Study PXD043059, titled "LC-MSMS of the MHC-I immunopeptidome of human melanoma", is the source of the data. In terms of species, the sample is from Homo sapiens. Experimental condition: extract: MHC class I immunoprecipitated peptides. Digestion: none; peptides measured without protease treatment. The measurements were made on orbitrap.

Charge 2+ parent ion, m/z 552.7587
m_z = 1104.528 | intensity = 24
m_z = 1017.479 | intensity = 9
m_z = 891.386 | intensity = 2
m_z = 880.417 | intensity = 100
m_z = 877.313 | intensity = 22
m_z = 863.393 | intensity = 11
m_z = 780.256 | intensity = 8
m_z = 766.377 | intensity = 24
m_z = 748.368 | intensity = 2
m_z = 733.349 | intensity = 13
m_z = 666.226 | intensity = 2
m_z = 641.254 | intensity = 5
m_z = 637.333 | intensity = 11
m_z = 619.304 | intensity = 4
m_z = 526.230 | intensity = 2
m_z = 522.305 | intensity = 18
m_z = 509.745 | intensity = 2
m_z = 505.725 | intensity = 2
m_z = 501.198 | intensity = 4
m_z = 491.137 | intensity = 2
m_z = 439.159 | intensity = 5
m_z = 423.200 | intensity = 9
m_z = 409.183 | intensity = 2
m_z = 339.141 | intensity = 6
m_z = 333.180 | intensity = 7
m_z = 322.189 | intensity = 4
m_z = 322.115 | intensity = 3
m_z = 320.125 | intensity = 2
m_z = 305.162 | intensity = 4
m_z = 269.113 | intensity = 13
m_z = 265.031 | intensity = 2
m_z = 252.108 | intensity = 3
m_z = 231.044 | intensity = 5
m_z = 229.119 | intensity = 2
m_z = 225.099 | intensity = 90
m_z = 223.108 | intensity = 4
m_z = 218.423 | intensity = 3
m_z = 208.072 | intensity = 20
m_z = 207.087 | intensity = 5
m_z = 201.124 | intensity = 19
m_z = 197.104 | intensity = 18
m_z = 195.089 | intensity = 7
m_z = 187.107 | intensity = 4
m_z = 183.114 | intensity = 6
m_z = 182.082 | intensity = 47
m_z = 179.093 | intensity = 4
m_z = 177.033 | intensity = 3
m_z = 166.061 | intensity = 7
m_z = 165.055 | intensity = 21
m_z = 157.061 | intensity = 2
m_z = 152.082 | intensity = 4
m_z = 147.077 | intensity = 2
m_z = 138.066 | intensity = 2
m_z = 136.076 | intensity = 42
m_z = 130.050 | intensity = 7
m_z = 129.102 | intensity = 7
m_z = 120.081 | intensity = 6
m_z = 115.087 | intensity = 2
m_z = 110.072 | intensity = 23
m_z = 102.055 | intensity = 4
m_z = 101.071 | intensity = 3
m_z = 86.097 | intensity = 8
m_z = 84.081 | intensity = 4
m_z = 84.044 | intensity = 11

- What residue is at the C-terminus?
  Phenylalanine (F).

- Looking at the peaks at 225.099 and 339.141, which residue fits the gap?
  The distance between the peaks is 114.042, which fits the residue mass of asparagine (N), 114.043.

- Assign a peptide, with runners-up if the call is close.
  SHNEDTVRF
Confidence: 99%
Close rivals: none found

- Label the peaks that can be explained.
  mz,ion
322.189,y2
522.305,y4
637.333,y5
766.377,y6
880.417,y7
1017.479,y8
225.099,b2
339.141,b3
305.162,y2-NH3
748.368,y6-H2O
863.393,y7-NH3
207.087,b2-H2O
322.115,b3-NH3
197.104,a2
183.114,TV-H2O internal
201.124,TV internal
252.108,HN internal
84.044,immonium E-H2O
102.055,immonium E
110.072,immonium H
120.081,immonium F

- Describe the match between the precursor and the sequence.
  +2.9 ppm, based on a calculated m/z of 552.7571.